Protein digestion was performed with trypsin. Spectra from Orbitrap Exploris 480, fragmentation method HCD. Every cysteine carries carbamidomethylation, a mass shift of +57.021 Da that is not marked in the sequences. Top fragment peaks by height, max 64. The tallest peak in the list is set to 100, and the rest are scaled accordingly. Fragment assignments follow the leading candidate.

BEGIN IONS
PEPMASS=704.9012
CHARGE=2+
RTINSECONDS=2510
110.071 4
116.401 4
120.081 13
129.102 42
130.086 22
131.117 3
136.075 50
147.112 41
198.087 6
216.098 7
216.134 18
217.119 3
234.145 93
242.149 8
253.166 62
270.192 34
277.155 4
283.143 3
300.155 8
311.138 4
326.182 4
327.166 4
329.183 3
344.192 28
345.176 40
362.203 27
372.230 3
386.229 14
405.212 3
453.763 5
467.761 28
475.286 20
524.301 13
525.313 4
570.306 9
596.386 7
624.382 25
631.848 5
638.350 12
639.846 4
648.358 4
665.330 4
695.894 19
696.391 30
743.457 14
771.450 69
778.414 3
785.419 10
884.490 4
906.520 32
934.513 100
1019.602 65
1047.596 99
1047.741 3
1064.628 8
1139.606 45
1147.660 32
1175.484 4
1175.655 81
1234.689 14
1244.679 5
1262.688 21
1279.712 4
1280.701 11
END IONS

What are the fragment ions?
immonium F at 120.081 | y1-H2O at 129.102 | y1-NH3 at 130.086 | immonium Y at 136.075 | y1 at 147.112 | int(QS-H2O) at 198.087 | int(QS) at 216.098 | y2-H2O at 216.134 | y2-NH3 at 217.119 | y2 at 234.145 | int(LQ) at 242.149 | b2-NH3 at 253.166 | b2 at 270.192 | int(YL) at 277.155 | int(FY-CO) at 283.143 | int(FY) at 311.138 | int(LQS) at 329.183 | y3-H2O at 344.192 | y3-NH3 at 345.176 | y3 at 362.203 | b7(2+) at 386.229 | int(YLQ) at 405.212 | b8(2+) at 467.761 | y4 at 475.286 | b9(2+) at 524.301 | b5 at 525.313 | y10(2+) at 570.306 | a6 at 596.386 | b6 at 624.382 | b11(2+) at 631.848 | y5 at 638.350 | y11-NH3(2+) at 639.846 | y11(2+) at 648.358 | int(PGTVFY) at 665.330 | parent-H2O(2+) at 695.894 | parent-NH3(2+) at 696.391 | a7 at 743.457 | b7 at 771.450 | y6 at 785.419 | y7 at 884.490 | a8 at 906.520 | b8 at 934.513 | a9 at 1019.602 | b9 at 1047.596 | y10 at 1139.606 | a10 at 1147.660 | b10 at 1175.655 | a11 at 1234.689 | b11-H2O at 1244.679 | b11 at 1262.688

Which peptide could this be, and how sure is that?
LRPGTVFYLQSK
Match probability: 0.99

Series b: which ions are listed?
b2, b5, b6, b7, b8, b9, b10 and b11.